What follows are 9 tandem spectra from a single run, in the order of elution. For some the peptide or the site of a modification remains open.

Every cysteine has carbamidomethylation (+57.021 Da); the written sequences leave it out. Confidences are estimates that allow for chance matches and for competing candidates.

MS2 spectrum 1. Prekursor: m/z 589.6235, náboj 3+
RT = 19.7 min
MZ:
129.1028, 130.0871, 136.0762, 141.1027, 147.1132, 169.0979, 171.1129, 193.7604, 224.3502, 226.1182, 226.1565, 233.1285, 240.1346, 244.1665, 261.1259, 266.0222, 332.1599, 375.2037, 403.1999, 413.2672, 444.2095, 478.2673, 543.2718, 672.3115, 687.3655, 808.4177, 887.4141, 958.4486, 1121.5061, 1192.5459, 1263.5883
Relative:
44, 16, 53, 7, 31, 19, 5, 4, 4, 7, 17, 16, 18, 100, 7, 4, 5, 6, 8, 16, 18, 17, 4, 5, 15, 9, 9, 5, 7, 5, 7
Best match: YPAAYASQEVAEKDPK
Confidence: 0.90
PTMs: none; Monoisotopic mass: 1765.8523 Da; Precursor error: -2.0 ppm; Matched intensity: 79%; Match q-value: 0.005; Protein's organism: Sordaria macrospora; Precursor neutral mass: 1765.849 Da
Peak assignments: y1-H2O (129.10) | y1-NH3 (130.09) | immonium Y (136.08) | int. PA-CO (141.10) | y1 (147.11) | int. PA (169.10) | int. VA (171.11) | y2-H2O (226.16) | a2 (233.13) | int. PAA (240.13) | y2 (244.17) | b2 (261.13) | b3 (332.16) | a4 (375.20) | b4 (403.20) | int. SQEV (444.21) | y6 (687.37)

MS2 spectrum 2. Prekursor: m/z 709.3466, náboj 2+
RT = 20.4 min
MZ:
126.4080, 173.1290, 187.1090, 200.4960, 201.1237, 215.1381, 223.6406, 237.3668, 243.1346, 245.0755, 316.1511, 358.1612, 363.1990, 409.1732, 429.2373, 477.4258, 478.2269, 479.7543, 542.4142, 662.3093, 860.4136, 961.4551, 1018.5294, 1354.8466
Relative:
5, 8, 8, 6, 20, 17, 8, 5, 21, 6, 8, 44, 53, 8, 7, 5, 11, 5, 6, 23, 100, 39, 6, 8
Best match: IEDVTPTPSDSTR
Confidence: 0.99
PTMs: none; Monoisotopic mass: 1416.6733 Da; Precursor error: +3.8 ppm; Matched intensity: 82%; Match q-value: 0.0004; Protein's organism: Sordaria macrospora; Precursor neutral mass: 1416.679 Da
Peak assignments: int. VT-CO (173.13) | int. VT (201.12) | a2 (215.14) | b2 (243.13) | int. ED (245.08) | int. DVT (316.15) | b3 (358.16) | y3 (363.20) | y4 (478.23) | y6 (662.31) | y8 (860.41) | y9 (961.46)

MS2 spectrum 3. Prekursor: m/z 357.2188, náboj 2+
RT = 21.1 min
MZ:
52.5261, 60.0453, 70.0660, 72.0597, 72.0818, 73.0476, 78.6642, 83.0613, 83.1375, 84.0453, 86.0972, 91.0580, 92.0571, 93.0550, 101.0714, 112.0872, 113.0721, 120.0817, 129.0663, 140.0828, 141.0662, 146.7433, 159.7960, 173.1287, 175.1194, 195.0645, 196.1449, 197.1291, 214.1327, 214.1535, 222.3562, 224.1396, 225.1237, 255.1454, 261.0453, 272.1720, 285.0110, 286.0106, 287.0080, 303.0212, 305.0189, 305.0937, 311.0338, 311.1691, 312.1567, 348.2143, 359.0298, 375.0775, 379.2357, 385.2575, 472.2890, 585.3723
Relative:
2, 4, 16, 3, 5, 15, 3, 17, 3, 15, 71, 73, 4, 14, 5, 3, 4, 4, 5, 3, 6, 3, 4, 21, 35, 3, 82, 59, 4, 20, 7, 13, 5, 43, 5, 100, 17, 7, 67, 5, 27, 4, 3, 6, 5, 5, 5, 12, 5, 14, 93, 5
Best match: AGVTIPR
Confidence: 0.55
Precursor neutral mass: 712.423 Da
Peak assignments: immonium P (70.07) | immonium V (72.08) | immonium L/I (86.10) | a2 (101.07) | immonium R-NH3 (112.09) | b2 (129.07) | y1 (175.12) | y2-NH3 (255.15) | y2 (272.17) | b4-H2O (311.17) | prec-H2O^2 (348.21) | y3 (385.26) | y5 (585.37)

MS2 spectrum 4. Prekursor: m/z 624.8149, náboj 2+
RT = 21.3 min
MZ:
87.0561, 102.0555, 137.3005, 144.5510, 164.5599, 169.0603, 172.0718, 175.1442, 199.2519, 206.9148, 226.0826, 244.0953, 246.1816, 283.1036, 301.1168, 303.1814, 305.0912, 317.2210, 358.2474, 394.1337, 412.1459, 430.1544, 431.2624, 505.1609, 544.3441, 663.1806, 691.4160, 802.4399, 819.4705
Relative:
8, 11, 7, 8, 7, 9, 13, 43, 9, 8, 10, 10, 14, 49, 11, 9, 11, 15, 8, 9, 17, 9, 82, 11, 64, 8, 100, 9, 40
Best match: none found
Precursor neutral mass: 1247.615 Da

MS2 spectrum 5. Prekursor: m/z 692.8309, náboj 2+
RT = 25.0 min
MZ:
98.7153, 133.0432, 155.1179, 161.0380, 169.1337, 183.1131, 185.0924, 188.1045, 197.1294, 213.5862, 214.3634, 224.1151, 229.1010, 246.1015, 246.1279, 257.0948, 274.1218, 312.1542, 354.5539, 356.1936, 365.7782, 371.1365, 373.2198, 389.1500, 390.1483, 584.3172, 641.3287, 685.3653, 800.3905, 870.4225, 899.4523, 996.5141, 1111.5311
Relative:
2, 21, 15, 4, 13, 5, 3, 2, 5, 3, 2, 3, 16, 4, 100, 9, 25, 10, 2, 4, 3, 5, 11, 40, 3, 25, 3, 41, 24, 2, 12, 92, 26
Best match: not identified
Precursor neutral mass: 1383.647 Da

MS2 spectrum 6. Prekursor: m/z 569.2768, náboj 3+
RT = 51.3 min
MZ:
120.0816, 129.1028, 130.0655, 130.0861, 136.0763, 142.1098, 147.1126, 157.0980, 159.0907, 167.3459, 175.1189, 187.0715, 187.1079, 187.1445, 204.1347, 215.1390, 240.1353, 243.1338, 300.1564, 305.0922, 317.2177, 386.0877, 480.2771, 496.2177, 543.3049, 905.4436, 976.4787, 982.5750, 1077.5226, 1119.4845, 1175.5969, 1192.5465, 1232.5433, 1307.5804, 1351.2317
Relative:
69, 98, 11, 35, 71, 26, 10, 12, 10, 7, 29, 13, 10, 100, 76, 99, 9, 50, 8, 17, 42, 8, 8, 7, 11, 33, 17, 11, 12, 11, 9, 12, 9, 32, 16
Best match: not identified
Precursor neutral mass: 1704.809 Da

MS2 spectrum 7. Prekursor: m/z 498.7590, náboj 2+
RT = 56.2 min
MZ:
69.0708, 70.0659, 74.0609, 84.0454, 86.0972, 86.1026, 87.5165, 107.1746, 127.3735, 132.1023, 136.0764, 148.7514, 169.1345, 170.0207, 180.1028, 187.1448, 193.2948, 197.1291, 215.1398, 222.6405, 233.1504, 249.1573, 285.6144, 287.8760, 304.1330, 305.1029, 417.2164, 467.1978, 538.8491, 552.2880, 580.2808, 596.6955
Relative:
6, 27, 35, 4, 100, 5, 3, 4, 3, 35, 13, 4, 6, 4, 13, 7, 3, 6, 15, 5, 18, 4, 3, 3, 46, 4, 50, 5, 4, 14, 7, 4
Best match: unidentified
Precursor neutral mass: 995.503 Da

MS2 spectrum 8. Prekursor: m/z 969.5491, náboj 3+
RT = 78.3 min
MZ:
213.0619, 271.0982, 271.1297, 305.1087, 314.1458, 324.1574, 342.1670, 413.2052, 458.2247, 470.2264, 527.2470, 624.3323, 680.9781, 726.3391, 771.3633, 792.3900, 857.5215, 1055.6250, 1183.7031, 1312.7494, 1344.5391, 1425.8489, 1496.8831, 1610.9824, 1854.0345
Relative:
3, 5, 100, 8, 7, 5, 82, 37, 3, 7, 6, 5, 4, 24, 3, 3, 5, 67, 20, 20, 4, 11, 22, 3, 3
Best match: unknown
Precursor neutral mass: 2905.625 Da

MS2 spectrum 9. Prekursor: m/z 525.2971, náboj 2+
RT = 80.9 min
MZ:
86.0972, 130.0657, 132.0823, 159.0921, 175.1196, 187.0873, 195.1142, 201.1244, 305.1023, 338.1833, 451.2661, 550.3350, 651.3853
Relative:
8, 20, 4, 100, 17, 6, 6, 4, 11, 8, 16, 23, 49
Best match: VGM[Oxidation]PVVLYR
Confidence: 0.90
PTMs: oxidation on M3; Monoisotopic mass: 1048.5739 Da; Precursor error: +5.4 ppm; Matched intensity: 26%; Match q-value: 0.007; Protein's organism: Sordaria macrospora; Precursor neutral mass: 1048.580 Da
Peak assignments: immonium L/I (86.10) | y1 (175.12) | y2 (338.18) | y3 (451.27) | y4 (550.34)

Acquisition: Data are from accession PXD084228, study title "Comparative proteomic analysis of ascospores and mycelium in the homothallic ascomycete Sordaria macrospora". The sample was obtained from Sordaria macrospora. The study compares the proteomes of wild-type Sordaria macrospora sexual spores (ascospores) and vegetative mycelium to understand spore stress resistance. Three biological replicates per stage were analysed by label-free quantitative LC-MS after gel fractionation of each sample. The sample: genotype: wild type; medium: SWG medium. The enzyme used for digestion was trypsin. These are HCD spectra acquired on Q Exactive HF.